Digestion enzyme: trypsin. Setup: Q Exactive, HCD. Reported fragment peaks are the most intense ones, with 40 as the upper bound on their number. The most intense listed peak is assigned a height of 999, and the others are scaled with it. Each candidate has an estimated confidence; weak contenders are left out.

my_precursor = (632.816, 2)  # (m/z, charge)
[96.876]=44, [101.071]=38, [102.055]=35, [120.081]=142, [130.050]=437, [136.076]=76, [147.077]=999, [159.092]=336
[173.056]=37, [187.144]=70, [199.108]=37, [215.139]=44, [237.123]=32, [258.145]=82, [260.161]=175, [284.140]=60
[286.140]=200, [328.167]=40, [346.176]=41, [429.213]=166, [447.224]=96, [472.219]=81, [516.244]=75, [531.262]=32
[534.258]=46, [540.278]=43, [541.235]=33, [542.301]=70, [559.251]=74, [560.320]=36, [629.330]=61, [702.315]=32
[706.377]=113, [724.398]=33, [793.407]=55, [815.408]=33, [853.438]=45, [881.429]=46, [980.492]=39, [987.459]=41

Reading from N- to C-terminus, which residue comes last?
The residue is glutamine (Q).

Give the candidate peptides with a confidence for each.
1) DGLWSPTFTIQ | confident

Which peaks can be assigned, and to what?
101.071 = imm Q; 120.081 = imm F; 130.050 = y1-NH3; 147.077 = y1; 159.092 = imm W; 173.056 = b2; 187.144 = internal TI-CO; 199.108 = internal PT; 215.139 = internal TI; 258.145 = a3; 260.161 = y2; 286.140 = b3; 328.167 = internal PTF-H2O; 346.176 = internal PTF; 447.224 = internal PTFT; 472.219 = b4; 559.251 = b5; 706.377 = y6; 793.407 = y7; 987.459 = b9-H2O

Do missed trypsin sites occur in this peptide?
It has none.